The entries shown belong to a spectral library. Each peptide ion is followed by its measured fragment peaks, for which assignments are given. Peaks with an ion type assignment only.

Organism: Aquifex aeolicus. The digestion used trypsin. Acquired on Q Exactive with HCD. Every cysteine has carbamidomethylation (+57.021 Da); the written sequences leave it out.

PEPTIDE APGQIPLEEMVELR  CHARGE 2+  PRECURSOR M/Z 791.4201
169.097 ... 4 b2
175.119 ... 5 y1
183.148 ... 2 IP-CO internal
186.088 ... 3 GQ internal
211.143 ... 2 IP internal
226.118 ... 2 b3
242.150 ... 2 QI internal
283.140 ... 19 PGQ internal
288.203 ... 6 y2
326.181 ... 3 a4
337.151 ... 2 b4-NH3
354.177 ... 22 b4
396.224 ... 8 PGQI internal
439.266 ... 17 a5
450.233 ... 5 b5-NH3
467.261 ... 13 b5
558.294 ... 4 y9^2
647.357 ... 2 y5
747.389 ... 2 y13-NH3^2
755.900 ... 3 y13^2
756.409 ... 3 y13^2 13C
776.394 ... 4 y6
782.909 ... 2 precursor-NH3^2
905.435 ... 4 y7
1018.521 ... 4 y8
1098.551 ... 2 y9-NH3
1115.576 ... 100 y9
1228.658 ... 11 y10
1413.744 ... 6 y12
Confidence: confident

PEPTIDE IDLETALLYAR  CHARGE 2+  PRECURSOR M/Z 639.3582
157.133 ... 4 AL-CO internal
173.092 ... 5 TA internal
175.119 ... 21 y1
185.129 ... 5 AL internal
199.180 ... 9 LL-CO internal
201.123 ... 33 a2
215.139 ... 15 LE-CO internal
227.176 ... 4 LL internal
229.118 ... 56 b2
243.133 ... 21 LE internal
246.156 ... 8 y2
342.202 ... 18 b3
358.163 ... 7 DLE internal
392.195 ... 6 y3-NH3
409.219 ... 23 y3
443.248 ... 4 a4
459.206 ... 4 DLET internal
471.247 ... 4 b4
522.303 ... 31 y4
635.389 ... 41 y5
643.334 ... 4 b6
706.424 ... 45 y6
807.471 ... 100 y7
918.495 ... 16 y8-H2O
936.514 ... 65 y8
1049.597 ... 43 y9
1146.613 ... 9 y10-H2O
1164.623 ... 41 y10
Confidence: confident

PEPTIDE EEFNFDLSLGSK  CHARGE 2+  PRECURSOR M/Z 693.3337
231.096 ... 62 a2
241.082 ... 34 b2-H2O
259.091 ... 64 b2
291.166 ... 55 y3
404.251 ... 28 y4
491.282 ... 65 y5
555.778 ... 30 y10-NH3^2
604.368 ... 50 y6
719.393 ... 96 y7
866.459 ... 100 y8
980.503 ... 74 y9
1110.546 ... 46 y10-NH3
1127.573 ... 65 y10
Confidence: confident

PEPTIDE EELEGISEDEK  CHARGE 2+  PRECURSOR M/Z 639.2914
201.124 ... 22 IS internal
231.098 ... 33 a2
241.082 ... 26 b2-H2O
258.145 ... 17 y2-H2O
259.093 ... 64 b2
276.156 ... 35 y2
300.155 ... 23 LEG internal
354.167 ... 32 b3-H2O
391.185 ... 16 y3
520.226 ... 14 y4
607.261 ... 58 y5
777.358 ... 100 y7
888.393 ... 28 y8-H2O
906.405 ... 47 y8
1019.496 ... 36 y9
Confidence: confident

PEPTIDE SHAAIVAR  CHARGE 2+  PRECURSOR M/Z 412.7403
158.092 ... 4 y1-NH3
175.119 ... 24 y1
181.108 ... 3 HA-CO internal
185.129 ... 2 AI internal
197.104 ... 17 a2
207.088 ... 9 b2-H2O
209.104 ... 8 HA internal
225.099 ... 69 b2
229.130 ... 3 y2-NH3
246.157 ... 2 y2
256.166 ... 4 AAI internal
278.125 ... 5 b3-H2O
296.136 ... 18 b3
328.200 ... 4 y3-NH3
345.224 ... 4 y3
355.234 ... 2 AAIV internal
367.174 ... 5 b4
369.225 ... 21 y7^2
458.308 ... 10 y4
480.258 ... 2 b5
529.347 ... 38 y5
600.384 ... 100 y6
Confidence: confident

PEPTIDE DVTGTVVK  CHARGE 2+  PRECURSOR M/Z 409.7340
159.076 ... 2 TG internal
187.108 ... 100 a2
201.123 ... 5 VT internal
215.103 ... 11 b2
215.139 ... 8 y4-NH3^2
240.135 ... 5 VTG-H2O internal
242.114 ... 5 TGT-H2O internal
246.181 ... 13 y2
258.145 ... 8 VTG internal
260.124 ... 6 TGT internal
345.249 ... 3 y3
359.191 ... 7 VTGT internal
503.321 ... 10 y5
586.357 ... 3 y6-H2O
604.367 ... 57 y6
Confidence: fairly confident